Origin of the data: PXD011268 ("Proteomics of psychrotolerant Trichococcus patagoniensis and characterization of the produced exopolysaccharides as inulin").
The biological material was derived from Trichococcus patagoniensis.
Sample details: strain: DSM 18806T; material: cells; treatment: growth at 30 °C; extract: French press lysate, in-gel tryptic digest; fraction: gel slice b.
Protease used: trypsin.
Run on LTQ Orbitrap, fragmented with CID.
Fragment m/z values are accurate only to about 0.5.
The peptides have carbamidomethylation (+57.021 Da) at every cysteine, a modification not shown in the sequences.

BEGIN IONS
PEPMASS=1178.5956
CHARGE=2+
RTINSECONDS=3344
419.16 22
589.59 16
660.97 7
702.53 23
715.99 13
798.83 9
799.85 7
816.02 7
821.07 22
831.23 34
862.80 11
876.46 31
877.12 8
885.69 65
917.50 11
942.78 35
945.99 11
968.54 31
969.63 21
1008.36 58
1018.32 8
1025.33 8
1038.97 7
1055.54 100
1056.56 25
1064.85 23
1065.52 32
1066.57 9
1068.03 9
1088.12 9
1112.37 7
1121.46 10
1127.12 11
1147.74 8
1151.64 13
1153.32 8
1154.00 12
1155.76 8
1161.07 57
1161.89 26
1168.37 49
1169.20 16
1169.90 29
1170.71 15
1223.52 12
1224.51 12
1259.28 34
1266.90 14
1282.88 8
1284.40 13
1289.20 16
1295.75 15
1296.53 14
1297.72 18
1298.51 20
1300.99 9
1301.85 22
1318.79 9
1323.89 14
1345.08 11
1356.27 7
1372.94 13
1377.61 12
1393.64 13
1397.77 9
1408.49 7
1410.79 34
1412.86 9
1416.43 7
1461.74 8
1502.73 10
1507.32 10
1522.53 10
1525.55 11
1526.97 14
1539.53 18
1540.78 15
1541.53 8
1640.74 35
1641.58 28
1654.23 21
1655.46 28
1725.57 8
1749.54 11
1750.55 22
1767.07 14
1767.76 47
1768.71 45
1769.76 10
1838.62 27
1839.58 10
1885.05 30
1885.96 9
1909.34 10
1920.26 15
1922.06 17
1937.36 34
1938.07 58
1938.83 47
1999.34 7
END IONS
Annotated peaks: y9 1055.54, y15^2+ 885.69, y17^2+ 1008.36, b17 1938.07, y10 1168.37, b15 1767.76, b15 13C 1768.71, y16^2+ 942.78, y14 1640.74, y7 831.23, y12 1410.79, y18^2+ 1065.52, y8 968.54, y16 1885.05, y14 13C 1641.58, y9 13C 1056.56, y6 702.53, y3 419.16, y14^2+ 821.07, y8 13C 969.63, y13 1539.53, y10 13C 1169.20, y12-NH3 1393.64, y10-NH3 1151.64, b13 1525.55, y19^2+ 1121.46, y16 13C 1885.96, y19-H2O^2+ 1112.37
Plausible peptides: {"NIIMDETENQLSHEIAVMIR": "high, 99%"}
Modified residues: none
Calculated mass: 2355.1563 Da
Mass error: +8.6 ppm
Source protein: Ribonuclease Y (rny, A0A2T5ILG4)
Taxon: Trichococcus patagoniensis
Order not shown by the fragments: N9-Q10, A16-V17, M18-R20